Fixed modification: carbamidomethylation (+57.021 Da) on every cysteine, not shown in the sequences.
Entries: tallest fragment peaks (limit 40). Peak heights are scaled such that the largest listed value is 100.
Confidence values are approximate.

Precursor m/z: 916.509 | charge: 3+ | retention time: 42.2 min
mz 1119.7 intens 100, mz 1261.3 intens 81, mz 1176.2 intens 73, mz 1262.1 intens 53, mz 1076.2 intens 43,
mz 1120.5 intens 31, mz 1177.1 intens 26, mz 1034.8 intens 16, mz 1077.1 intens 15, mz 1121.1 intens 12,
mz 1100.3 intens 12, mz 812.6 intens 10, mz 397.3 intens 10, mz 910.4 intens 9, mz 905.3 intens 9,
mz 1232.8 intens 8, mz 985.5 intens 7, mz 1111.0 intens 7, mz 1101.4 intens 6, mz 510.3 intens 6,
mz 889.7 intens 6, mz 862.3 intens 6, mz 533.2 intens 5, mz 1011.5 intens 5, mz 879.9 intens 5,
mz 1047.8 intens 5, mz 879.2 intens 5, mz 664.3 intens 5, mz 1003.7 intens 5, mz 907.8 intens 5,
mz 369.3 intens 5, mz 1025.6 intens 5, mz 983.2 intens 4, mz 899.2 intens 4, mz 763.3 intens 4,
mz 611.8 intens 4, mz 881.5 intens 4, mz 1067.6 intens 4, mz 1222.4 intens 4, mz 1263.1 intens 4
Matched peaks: 369.3 a4; 397.3 b4; 510.3 b5; 812.6 y15^2; 983.2 y18^2; 1047.8 y19^2; 1076.2 y20^2; 1100.3 y10; 1101.4 y10+i; 1119.7 y21^2; 1176.2 y22^2; 1232.8 y23^2; 1261.3 y24^2
Plausible peptides:
1. IIGLISGEELVSEVHAGEDVLVLLDK 0.90
Modified residues: none; Theoretical neutral mass: 2746.5004 Da; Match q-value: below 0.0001; Measured neutral mass: 2746.505 Da

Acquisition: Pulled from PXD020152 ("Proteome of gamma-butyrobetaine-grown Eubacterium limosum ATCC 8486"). The biological source of the sample is Eubacterium limosum. The sample: strain: ATCC 8486; genome: CP019962.1; material: cells; treatment: gamma-butyrobetaine as growth substrate; dose: 50 mM; medium: defined anaerobic low salt medium. Protein digestion was performed with trypsin. Instrument for these spectra: Orbitrap Fusion. Fragment masses are of low resolution, good to about 0.5 m/z.